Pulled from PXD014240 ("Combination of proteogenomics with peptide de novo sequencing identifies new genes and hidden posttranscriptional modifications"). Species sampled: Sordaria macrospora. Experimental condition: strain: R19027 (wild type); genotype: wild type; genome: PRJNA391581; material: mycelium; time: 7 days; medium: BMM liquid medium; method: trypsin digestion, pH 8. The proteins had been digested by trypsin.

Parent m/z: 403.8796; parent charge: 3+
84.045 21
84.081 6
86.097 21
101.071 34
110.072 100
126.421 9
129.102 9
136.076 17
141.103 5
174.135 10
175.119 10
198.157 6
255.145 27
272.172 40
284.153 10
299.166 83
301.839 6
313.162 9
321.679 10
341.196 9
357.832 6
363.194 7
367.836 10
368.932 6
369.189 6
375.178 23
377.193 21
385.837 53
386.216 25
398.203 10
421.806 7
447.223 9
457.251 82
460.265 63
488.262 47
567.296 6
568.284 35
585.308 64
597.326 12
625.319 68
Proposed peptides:
1) RW(diox)LHQANPR (prob. 0.90)
Monoisotopic mass: 1208.6163 Da; Mass error: +0.6 ppm; Bonds covered: 7 of 8; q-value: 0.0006; From protein: Alpha-1,4 glucan phosphorylase (SMACR_09126, A0A8S8ZGG3); Protein positions: 541-549
Ion assignments: 84.045 [Q-NH3 immonium], 86.097 [L/I immonium], 101.071 [Q immonium], 110.072 [H immonium], 175.119 [y(1)], 255.145 [y(2)-NH3], 272.172 [y(2)], 313.162 [b(4)^2], 369.189 [y(3)-NH3], 375.178 [b(2)], 377.193 [b(5)^2], 386.216 [y(3)], 398.203 [parent-NH3^3], 457.251 [y(4)], 460.265 [a(3)], 488.262 [b(3)], 568.284 [y(5)-NH3], 585.308 [y(5)], 597.326 [a(4)], 625.319 [b(4)]